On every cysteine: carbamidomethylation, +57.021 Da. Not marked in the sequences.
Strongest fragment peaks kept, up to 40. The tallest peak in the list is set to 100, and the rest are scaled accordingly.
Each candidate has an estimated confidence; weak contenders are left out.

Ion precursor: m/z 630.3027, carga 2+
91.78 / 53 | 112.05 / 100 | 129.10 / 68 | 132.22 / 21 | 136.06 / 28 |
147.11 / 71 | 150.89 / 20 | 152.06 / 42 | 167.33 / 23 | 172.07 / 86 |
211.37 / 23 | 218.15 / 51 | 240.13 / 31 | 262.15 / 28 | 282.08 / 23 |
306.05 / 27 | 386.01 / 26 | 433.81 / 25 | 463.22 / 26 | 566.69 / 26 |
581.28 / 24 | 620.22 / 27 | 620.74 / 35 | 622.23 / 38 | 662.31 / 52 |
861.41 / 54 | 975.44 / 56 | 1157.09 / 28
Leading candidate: GNLNAQAQDSNK - 0.99
Modified residues: none
Chemical formula: C49H82N18O21
Mass error: +0.5 ppm
Taxon: Mus musculus
Stretches of unproven order: G1-N2, A5-Q6, A7-Q8, D9-N11
What each peak is: y1 at 147.11 | y4 at 463.22 | y6 at 662.31 | y8 at 861.41 | y9 at 975.44 | b2 at 172.07 | y1-H2O at 129.10 | b6-NH3 at 581.28

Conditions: Species of origin: Mus musculus. Experimental condition: material: retina; genotype: wild type; health: healthy; time: postnatal day 38; setting: dark rearing to postnatal day 28, then cyclic light rearing for 9 days; sex: male. Proteolytic enzyme: trypsin. Setup: Q Exactive, HCD.